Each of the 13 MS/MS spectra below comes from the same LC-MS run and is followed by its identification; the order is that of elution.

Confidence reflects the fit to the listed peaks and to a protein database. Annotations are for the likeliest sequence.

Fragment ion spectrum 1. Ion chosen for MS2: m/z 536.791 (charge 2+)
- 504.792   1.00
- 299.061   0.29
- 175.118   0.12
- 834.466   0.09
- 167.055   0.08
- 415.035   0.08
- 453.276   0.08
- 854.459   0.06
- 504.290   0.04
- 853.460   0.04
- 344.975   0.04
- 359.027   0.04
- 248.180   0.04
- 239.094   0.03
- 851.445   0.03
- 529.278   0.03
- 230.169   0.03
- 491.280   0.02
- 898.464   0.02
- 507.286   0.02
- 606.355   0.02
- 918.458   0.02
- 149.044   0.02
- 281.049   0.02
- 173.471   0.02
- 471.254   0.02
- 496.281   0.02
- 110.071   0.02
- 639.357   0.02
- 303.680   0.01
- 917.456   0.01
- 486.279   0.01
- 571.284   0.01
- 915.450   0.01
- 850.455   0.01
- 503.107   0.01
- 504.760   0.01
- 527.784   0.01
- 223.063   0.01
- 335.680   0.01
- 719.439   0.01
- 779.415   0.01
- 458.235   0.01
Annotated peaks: 175.12 y1 +R | 639.36 y5 | 571.28 b3 +(tmt)-GM(ox)H | 335.68 b4++ +V | 898.46 b6 +ID | 507.29 b3-CH4SO | 606.36 b4-CH4SO | 719.44 b5-CH4SO | 834.47 b6-CH4SO | 504.79 parent-CH4SO++ | 527.78 parent-H2O++ | 110.07 H immonium | 230.17 intact tag
Best hit: (tmt)-GM(ox)HVIDR (90%)
Calculated mass: 1071.5698 Da | Matched intensity: 55% | Measured neutral mass: 1071.567 Da

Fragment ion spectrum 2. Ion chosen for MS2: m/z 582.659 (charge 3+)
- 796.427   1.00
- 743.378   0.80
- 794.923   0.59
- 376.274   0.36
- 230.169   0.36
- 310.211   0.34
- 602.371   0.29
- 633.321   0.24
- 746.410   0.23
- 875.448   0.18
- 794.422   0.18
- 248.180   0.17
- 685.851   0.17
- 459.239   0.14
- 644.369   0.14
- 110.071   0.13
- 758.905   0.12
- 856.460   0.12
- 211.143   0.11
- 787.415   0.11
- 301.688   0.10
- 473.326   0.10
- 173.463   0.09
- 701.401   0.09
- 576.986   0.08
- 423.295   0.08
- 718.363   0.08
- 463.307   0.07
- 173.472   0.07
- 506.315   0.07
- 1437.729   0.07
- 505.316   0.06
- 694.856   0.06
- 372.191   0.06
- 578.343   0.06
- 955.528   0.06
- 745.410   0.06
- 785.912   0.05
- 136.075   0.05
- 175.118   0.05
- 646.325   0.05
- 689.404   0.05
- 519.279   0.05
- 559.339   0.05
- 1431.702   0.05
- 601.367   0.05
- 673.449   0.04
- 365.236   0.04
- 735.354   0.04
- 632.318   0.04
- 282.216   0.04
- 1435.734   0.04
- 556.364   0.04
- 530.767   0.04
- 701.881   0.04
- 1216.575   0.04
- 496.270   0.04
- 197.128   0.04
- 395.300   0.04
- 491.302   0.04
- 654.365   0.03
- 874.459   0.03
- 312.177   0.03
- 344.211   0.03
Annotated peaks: 376.27 y1 +K(tmt) | 491.30 y2 +D | 654.37 y3 +Y | 506.32 y4++ +K(tmt) | 644.37 y6++ +FE | 701.88 y7++ +D | 344.21 b1 +(tmt)-N | 459.24 b2 +D | 735.35 b4 +FE | 685.85 b7++ +K(tmt)YD | 576.99 parent-NH3+++ | 136.08 Y immonium | 230.17 intact tag
Best hit: (tmt)-NDFEK(tmt)YDK(tmt) (90%)
Calculated mass: 1744.9604 Da | Matched intensity: 19% | Measured neutral mass: 1744.955 Da

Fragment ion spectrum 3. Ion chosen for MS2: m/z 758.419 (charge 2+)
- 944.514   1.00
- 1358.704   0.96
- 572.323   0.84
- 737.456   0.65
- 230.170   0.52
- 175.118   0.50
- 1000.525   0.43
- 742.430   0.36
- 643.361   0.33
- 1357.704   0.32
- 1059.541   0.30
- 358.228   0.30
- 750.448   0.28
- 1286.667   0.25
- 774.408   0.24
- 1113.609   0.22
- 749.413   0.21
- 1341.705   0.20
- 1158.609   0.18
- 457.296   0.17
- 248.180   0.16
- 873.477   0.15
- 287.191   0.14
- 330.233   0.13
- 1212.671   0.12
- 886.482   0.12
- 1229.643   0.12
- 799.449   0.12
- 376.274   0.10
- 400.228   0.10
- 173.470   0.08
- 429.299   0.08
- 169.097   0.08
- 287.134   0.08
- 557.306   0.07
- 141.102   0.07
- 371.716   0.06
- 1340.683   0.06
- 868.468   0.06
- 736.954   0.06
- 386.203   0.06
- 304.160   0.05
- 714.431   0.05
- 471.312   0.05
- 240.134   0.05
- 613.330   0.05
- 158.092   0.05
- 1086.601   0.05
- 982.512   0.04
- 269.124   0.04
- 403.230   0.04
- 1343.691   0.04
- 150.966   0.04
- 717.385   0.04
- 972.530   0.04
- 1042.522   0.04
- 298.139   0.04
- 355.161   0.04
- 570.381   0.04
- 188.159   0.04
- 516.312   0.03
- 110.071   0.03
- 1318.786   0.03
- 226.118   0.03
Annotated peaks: 175.12 y1 +R | 304.16 y2 +E | 403.23 y3 +V | 516.31 y4 +I | 717.39 y6 +SN | 774.41 y7 +G | 873.48 y8 +V | 944.51 y9 +A | 1059.54 y10 +D | 1158.61 y11 +V | 1229.64 y12 +A | 287.19 b1 +(tmt)-G | 358.23 b2 +A | 457.30 b3 +V | 572.32 b4 +D | 643.36 b5 +A | 742.43 b6 +V | 799.45 b7 +G | 886.48 b8 +S | 1000.53 b9 +N | 1113.61 b10 +I | 1212.67 b11 +V | 158.09 y1-NH3 | 287.13 y2-NH3 | 386.20 y3-NH3 | 613.33 y5-NH3 | 1042.52 y10-NH3 | 868.47 b8-H2O | 982.51 b9-H2O | 330.23 a2 | 429.30 a3 | 714.43 a6 | 972.53 a9 | 749.41 parent-H2O++ | 230.17 intact tag
Best hit: (tmt)-GAVDAVGSNIVER (99%)
Calculated mass: 1514.8256 Da | Matched intensity: 64% | Measured neutral mass: 1514.823 Da

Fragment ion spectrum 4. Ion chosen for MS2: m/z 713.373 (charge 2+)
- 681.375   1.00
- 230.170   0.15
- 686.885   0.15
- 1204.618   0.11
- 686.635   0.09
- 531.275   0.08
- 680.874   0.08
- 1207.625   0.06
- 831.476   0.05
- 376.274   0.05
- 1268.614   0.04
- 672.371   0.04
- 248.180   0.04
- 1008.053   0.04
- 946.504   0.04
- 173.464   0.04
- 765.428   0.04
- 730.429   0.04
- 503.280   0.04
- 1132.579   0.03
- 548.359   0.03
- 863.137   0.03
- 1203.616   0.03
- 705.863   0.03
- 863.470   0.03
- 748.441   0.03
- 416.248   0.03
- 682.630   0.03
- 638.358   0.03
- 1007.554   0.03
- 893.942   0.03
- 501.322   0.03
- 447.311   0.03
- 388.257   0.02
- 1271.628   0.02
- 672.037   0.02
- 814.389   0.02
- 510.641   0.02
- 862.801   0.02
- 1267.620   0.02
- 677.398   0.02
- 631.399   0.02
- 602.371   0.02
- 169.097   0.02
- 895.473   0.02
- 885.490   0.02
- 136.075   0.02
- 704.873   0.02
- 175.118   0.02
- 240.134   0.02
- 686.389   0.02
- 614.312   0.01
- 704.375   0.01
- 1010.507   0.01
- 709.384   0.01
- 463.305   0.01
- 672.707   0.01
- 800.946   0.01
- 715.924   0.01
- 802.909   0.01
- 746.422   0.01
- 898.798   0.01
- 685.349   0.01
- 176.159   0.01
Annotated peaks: 376.27 y1 +K(tmt) | 447.31 y2 +A | 548.36 y3 +T | 677.40 y4 +E | 748.44 y5 +A | 895.47 y6 +M(ox) | 1010.51 y7 +D | 416.25 b1 +(tmt)-W | 531.28 b2 +D | 730.43 y5-H2O | 831.48 y6-CH4SO | 946.50 y7-CH4SO | 614.31 b3-CH4SO | 685.35 b4-CH4SO | 814.39 b5-CH4SO | 388.26 a1 | 503.28 a2 | 681.38 parent-CH4SO++ | 704.38 parent-H2O++ | 230.17 intact tag | 704.87 parent-H2O++ isotope
Best hit: (tmt)-WDM(ox)AETAK(tmt) (90%)
Calculated mass: 1424.7375 Da | Matched intensity: 55% | Measured neutral mass: 1424.731 Da

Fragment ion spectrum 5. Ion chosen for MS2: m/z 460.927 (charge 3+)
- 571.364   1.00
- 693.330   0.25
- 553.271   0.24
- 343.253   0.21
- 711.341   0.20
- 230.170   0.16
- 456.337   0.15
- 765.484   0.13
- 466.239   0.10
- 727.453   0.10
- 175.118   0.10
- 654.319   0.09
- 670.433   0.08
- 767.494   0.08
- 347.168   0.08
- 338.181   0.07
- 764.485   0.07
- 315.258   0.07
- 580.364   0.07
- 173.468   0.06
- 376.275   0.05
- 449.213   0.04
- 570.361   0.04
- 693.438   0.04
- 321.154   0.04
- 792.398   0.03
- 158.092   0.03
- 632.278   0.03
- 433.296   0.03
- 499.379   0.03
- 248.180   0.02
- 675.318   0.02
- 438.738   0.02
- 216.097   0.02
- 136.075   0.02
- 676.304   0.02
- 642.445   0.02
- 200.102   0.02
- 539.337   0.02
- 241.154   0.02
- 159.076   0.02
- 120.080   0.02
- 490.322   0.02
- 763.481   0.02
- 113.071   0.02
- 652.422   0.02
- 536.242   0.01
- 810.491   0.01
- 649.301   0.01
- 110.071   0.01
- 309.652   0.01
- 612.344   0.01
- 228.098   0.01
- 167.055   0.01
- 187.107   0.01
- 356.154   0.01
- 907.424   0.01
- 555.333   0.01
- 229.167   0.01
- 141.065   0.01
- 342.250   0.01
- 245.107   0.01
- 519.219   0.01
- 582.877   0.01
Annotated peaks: 175.12 y1 +R | 338.18 y2 +Y | 466.24 y3 +Q | 553.27 y4 +S | 654.32 y5 +T | 711.34 y6 +G | 343.25 b1 +(tmt)-I | 456.34 b2 +L | 571.36 b3 +D | 670.43 b4 +V | 727.45 b5 +G | 158.09 y1-NH3 | 321.15 y2-NH3 | 449.21 y3-NH3 | 536.24 y4-NH3 | 693.33 y6-H2O | 347.17 y6-H2O++ | 792.40 y7-H2O | 907.42 y8-H2O | 652.42 b4-H2O | 810.49 b6-H2O | 315.26 a1 | 141.07 internal GT-H2O | 159.08 internal GT | 216.10 internal SQ | 136.08 Y immonium | 230.17 intact tag
Best hit: (tmt)-ILDVGTSQYR (99%)
Calculated mass: 1379.7612 Da | Matched intensity: 76% | Measured neutral mass: 1379.759 Da

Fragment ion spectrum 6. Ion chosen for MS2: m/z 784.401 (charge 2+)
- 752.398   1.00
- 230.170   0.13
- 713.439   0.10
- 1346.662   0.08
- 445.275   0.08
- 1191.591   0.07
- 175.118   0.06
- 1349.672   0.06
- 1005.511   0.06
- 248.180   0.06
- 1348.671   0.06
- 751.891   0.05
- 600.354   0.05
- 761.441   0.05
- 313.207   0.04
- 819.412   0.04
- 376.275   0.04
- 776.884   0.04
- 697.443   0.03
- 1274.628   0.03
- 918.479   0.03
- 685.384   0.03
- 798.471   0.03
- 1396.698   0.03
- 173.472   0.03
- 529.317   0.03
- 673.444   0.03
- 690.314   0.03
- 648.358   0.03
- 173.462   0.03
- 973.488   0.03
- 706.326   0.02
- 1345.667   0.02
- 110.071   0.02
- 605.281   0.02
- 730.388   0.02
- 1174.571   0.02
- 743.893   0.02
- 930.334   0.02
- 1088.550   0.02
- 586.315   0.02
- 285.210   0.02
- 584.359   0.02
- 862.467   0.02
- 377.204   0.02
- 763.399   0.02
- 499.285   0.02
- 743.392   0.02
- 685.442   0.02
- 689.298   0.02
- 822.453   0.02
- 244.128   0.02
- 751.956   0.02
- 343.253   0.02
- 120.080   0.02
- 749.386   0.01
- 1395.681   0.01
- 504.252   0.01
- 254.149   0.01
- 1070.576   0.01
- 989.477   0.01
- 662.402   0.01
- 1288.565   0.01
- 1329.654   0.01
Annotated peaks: 175.12 y1 +R | 605.28 y5 | 706.33 y6 +T | 819.41 y7 +I | 918.48 y8 +V | 1005.51 y9 +S | 1191.59 y10 +W | 377.20 b1 +(tmt)-M(ox) | 749.39 b4 +WSV | 862.47 b5 +I | 689.30 y6-NH3 | 1174.57 y10-NH3 | 499.29 b2-CH4SO | 586.32 b3-CH4SO | 685.38 b4-CH4SO | 798.47 b5-CH4SO | 1070.58 b8-CH4SO | 752.40 parent-CH4SO++ | 230.17 intact tag
Best hit: (tmt)-M(ox)WSVITGNC(cam)VR (90%)
Calculated mass: 1566.7850 Da | Matched intensity: 55% | Measured neutral mass: 1566.787 Da

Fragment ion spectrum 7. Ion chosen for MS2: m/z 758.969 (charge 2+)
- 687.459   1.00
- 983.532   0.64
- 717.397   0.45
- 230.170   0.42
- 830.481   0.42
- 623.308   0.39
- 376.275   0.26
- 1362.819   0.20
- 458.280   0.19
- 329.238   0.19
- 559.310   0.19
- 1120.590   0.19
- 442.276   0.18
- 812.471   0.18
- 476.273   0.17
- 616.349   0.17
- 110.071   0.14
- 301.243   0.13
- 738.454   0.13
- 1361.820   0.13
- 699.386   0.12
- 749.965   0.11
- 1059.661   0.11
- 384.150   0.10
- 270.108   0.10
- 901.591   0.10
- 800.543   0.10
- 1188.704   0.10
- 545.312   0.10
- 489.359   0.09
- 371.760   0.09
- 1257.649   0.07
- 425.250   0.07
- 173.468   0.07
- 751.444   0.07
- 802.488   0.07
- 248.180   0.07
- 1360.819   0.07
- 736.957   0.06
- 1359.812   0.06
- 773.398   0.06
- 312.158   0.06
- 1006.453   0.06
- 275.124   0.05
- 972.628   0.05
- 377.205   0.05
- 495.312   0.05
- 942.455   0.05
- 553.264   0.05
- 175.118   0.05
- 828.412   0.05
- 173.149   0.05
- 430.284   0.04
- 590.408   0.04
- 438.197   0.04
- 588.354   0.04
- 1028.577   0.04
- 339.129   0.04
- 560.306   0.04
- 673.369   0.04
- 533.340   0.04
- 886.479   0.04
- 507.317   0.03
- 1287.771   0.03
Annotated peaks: 376.28 y1 +K(tmt) | 489.36 y2 +L | 590.41 y3 +T | 687.46 y4 +P | 800.54 y5 +I | 901.59 y6 +T | 972.63 y7 +A | 1059.66 y8 +S | 1188.70 y9 +E | 329.24 b1 +(tmt)-V | 458.28 b2 +E | 545.31 b3 +S | 616.35 b4 +A | 717.40 b5 +T | 830.48 b6 +I | 1028.58 b8 +PT | 699.39 b5-H2O | 812.47 b6-H2O | 301.24 a1 | 430.28 a2 | 588.35 a4 | 802.49 a6 | 749.97 parent-H2O++ | 230.17 intact tag
Best hit: (tmt)-VESATIPTLK(tmt) (99%)
Calculated mass: 1515.9278 Da | Matched intensity: 53% | Measured neutral mass: 1515.923 Da
Likely also present: (tmt)-M(ox)VM(ox)PGDNVEMVAEIHHPIAMEPGLR, 4+, precursor 759.37. Ions: 175.12 y1 | 442.28 y4 | 476.27 b2 | 623.31 b3 | 773.40 y7 | 886.48 y8 | 983.53 y9 | 1006.45 b7 | 1120.59 y10 | 1257.65 y11

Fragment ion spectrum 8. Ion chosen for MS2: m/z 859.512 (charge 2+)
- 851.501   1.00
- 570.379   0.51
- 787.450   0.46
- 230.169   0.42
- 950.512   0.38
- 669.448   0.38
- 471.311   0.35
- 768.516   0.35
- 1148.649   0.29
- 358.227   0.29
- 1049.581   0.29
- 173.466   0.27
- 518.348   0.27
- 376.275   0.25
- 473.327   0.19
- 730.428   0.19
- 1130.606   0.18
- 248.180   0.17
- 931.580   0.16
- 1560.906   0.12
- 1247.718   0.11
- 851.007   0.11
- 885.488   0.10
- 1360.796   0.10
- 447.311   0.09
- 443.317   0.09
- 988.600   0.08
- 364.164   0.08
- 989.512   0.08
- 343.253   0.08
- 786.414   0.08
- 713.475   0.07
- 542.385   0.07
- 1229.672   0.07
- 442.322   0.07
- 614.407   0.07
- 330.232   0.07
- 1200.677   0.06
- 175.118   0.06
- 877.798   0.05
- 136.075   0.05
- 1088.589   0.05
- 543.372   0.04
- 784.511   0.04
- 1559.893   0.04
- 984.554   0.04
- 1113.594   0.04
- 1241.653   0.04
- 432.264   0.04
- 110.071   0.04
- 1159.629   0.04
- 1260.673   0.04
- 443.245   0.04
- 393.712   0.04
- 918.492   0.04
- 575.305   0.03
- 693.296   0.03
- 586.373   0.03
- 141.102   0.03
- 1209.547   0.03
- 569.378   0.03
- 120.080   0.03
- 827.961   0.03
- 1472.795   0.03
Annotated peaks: 376.28 y1 +K(tmt) | 447.31 y2 +A | 518.35 y3 +A | 730.43 y5 +PD | 787.45 y6 +G | 950.51 y7 +Y | 1049.58 y8 +V | 1148.65 y9 +V | 1247.72 y10 +V | 1360.80 y11 +L | 358.23 b1 +(tmt)-Q | 471.31 b2 +L | 570.38 b3 +V | 669.45 b4 +V | 768.52 b5 +V | 931.58 b6 +Y | 988.60 b7 +G | 1200.68 b9 +PD | 330.23 a1 | 443.32 a2 | 542.39 a3 | 851.01 parent-NH3++ | 136.08 Y immonium | 230.17 intact tag
Best hit: (tmt)-QLVVVYGPDAAK(tmt) (99%)
Calculated mass: 1717.0180 Da | Matched intensity: 60% | Measured neutral mass: 1717.009 Da

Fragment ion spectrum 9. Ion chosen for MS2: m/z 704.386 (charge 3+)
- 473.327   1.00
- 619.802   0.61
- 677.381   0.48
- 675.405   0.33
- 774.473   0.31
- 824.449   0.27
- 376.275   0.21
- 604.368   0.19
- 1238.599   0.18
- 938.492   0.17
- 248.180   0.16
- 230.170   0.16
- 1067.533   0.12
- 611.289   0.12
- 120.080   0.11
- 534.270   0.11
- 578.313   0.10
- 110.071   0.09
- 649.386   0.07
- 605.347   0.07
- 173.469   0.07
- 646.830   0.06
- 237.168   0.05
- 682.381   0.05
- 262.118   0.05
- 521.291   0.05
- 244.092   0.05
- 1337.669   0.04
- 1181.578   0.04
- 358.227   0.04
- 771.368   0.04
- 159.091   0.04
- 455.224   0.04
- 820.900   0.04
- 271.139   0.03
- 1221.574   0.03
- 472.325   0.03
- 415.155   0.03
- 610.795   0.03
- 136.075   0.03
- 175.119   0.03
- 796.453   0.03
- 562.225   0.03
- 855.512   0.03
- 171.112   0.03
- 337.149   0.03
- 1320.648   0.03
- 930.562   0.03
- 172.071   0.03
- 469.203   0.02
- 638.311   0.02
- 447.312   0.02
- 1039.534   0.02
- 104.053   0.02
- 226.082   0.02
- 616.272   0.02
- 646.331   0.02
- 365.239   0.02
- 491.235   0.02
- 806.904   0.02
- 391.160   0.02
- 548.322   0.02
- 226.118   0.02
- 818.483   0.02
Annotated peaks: 376.28 y1 +K(tmt) | 473.33 y2 +P | 237.17 y2++ | 604.37 y3 +M | 675.41 y4 +A | 774.47 y5 +V | 930.56 y7 +GV | 358.23 b1 +(tmt)-Q | 521.29 b2 +Y | 578.31 b3 +G | 677.38 b4 +V | 824.45 b5 +F | 938.49 b6 +N | 1067.53 b7 +E | 1181.58 b8 +N | 1238.60 b9 +G | 1337.67 b10 +V | 1221.57 b9-NH3 | 1320.65 b10-NH3 | 649.39 a4 | 796.45 a5 | 1039.53 a7 | 171.11 internal VA | 172.07 internal NG | 226.08 internal NE-H2O | 244.09 internal NE | 262.12 internal FN | 271.14 internal NGV | 391.16 internal FNE | 415.16 internal NENG | 104.05 M immonium | 120.08 F immonium | 136.08 Y immonium | 230.17 intact tag
Best hit: (tmt)-QYGVFNENGVVAMPK(tmt) (90%)
Calculated mass: 2110.1287 Da | Matched intensity: 70% | Measured neutral mass: 2110.136 Da

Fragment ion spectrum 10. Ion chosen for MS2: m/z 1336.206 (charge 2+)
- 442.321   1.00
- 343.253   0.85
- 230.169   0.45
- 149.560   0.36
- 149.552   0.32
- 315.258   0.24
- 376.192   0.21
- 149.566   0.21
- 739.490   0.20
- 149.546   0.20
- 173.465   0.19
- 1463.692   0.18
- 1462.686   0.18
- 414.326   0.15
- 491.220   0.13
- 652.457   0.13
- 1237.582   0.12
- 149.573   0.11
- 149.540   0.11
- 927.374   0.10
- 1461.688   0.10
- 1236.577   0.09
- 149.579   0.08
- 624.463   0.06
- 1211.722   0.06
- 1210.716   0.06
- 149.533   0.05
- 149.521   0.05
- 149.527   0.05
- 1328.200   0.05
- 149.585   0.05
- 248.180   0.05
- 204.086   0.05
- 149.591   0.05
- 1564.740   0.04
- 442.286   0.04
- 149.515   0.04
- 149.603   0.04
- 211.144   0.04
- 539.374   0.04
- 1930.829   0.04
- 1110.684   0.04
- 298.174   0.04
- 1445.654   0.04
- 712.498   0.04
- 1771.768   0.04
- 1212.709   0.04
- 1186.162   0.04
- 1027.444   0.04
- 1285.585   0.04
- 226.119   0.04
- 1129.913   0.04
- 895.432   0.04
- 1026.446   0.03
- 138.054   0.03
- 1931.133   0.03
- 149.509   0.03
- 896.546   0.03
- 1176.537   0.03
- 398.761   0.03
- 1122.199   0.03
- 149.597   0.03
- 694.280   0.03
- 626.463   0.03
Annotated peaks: 376.19 y3 +NSR | 491.22 y4 +D | 927.37 y8 | 1026.45 y9 +V | 1236.58 y11 +PI | 1461.69 y13 +PQ | 343.25 b1 +(tmt)-L | 442.32 b2 +V | 539.37 b3 +P | 652.46 b4 +L | 739.49 b5 +S | 1210.72 b10 | 315.26 a1 | 414.33 a2 | 624.46 a4 | 211.14 internal PL | 226.12 internal PQ | 298.17 internal PLS | 230.17 intact tag | 1027.44 y9 isotope | 1211.72 b10 isotope | 1237.58 y11 isotope
Best hit: (tmt)-LVPLSPTTATPQPIVSFSDDNSR (99%)
Calculated mass: 2670.4068 Da | Matched intensity: 57% | Measured neutral mass: 2670.397 Da

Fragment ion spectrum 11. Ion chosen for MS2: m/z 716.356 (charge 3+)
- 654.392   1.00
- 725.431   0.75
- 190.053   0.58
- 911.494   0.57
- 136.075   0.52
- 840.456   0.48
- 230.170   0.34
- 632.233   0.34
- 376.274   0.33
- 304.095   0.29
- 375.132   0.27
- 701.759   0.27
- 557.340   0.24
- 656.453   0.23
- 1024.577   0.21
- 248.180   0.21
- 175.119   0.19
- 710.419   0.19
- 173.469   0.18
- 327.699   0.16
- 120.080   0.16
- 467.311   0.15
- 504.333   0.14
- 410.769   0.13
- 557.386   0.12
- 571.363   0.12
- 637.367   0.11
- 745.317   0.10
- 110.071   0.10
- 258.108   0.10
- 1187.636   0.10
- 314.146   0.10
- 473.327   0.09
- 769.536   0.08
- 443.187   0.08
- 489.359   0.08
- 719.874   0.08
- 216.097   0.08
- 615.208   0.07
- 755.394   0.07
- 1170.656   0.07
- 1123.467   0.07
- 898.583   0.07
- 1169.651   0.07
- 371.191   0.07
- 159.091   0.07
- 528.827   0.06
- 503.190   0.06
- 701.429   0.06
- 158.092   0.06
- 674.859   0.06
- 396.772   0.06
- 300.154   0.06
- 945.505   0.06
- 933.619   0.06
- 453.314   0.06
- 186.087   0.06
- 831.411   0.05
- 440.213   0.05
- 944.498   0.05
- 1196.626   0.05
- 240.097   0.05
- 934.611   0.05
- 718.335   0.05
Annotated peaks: 175.12 y1 +R | 557.34 y5 | 654.39 y6 +P | 327.70 y6++ | 725.43 y7 +A | 840.46 y8 +D | 911.49 y9 +A | 1024.58 y10 +L | 1187.64 y11 +Y | 190.05 b1 +(ac)-M(ox) | 304.10 b2 +N | 375.13 b3 +A | 503.19 b4 +Q | 632.23 b5 +E | 745.32 b6 +L | 1123.47 b9 +SQY | 158.09 y1-NH3 | 637.37 y6-NH3 | 240.10 b2-CH4SO | 615.21 b5-NH3 | 186.09 internal NA | 216.10 internal SQ | 258.11 internal QE | 300.15 internal LAD | 314.15 internal NAQ | 371.19 internal QEL | 443.19 internal NAQE | 136.08 Y immonium
Best hit: (ac)-M(ox)NAQELSQYLADAPPSVVR (90%)
Calculated mass: 2146.0365 Da | Matched intensity: 63% | Measured neutral mass: 2146.046 Da

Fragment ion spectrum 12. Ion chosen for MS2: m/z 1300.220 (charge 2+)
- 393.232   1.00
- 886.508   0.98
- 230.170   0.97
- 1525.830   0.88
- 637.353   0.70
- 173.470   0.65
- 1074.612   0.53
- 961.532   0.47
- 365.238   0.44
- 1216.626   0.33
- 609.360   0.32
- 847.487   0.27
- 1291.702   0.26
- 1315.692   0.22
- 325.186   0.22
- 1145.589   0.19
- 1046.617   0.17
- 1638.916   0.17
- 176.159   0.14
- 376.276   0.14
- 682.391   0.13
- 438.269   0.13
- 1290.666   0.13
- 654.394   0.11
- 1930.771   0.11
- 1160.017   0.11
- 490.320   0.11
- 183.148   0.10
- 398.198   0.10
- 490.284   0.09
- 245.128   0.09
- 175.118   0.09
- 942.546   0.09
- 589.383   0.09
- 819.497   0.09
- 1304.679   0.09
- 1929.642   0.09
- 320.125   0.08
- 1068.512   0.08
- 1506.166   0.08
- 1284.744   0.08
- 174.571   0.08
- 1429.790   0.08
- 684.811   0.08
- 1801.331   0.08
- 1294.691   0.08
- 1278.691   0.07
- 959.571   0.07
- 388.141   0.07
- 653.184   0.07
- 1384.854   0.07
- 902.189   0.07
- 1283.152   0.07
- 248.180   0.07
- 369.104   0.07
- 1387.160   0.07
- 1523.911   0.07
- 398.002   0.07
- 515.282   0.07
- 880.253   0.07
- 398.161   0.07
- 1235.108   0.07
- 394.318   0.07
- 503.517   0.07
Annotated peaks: 175.12 y1 +R | 886.51 y10 | 1145.59 y13 +GSD | 1216.63 y14 +A | 1315.69 y15 +V | 1525.83 y17 +PI | 1638.92 y18 +L | 393.23 b1 +(tmt)-Y | 490.28 b2 +P | 637.35 b3 +F | 847.49 b5 +PL | 961.53 b6 +N | 1074.61 b7 +L | 1284.74 b9 +PI | 365.24 a1 | 609.36 a3 | 819.50 a5 | 1046.62 a7 | 1291.70 parent-NH3++ | 245.13 internal PF | 325.19 internal PLN | 438.27 internal PLNL | 682.39 internal PFPLNL | 230.17 intact tag
Best hit: (tmt)-YPFPLNLPIVAGSDGAGTVVAVGR (90%)
Calculated mass: 2598.4373 Da | Matched intensity: 69% | Measured neutral mass: 2598.425 Da

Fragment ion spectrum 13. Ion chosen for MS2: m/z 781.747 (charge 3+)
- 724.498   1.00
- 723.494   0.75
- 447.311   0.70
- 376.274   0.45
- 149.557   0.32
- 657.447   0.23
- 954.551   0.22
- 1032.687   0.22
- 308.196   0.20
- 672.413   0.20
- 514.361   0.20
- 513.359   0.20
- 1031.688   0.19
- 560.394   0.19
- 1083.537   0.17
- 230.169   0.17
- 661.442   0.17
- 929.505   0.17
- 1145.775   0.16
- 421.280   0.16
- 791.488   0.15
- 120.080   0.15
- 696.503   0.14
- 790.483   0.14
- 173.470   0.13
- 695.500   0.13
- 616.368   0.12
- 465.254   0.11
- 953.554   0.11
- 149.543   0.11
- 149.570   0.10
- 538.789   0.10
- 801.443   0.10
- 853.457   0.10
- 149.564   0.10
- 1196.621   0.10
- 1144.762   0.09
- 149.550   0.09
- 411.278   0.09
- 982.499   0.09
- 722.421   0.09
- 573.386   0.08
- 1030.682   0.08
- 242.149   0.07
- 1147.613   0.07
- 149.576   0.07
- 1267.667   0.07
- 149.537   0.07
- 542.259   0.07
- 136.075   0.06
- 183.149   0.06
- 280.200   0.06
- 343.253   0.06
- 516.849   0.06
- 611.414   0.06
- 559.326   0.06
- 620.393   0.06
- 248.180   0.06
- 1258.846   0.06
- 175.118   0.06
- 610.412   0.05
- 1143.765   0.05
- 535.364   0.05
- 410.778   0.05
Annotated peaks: 175.12 y1 +R | 722.42 y6 | 853.46 y7 +M | 982.50 y8 +E | 1083.54 y9 +T | 1196.62 y10 +L | 1267.67 y11 +A | 343.25 b1 +(tmt)-I | 616.37 b3 +C(cam)I | 801.44 b5 +GQ | 929.51 b6 +Q | 1147.61 b8 +FA | 120.08 F immonium | 136.08 Y immonium | 230.17 intact tag
Best hit: (tmt)-IC(cam)IGQQFALTEMAYVLTR (90%)
Calculated mass: 2342.2330 Da | Matched intensity: 16% | Measured neutral mass: 2342.219 Da

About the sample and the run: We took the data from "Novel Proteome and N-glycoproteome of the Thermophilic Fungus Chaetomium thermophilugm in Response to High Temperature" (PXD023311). Organism: Thermochaetoides thermophila. Experimental condition: strain: CGMCC 3.17990; material: mycelium; medium: CCM medium; time: 3 days growth; temperature: 30, 50 and 55 °C mixed in one TMT set; fraction: 12. Digestion: trypsin. For these measurements the instrument was Q Exactive Plus and fragmentation was done by HCD.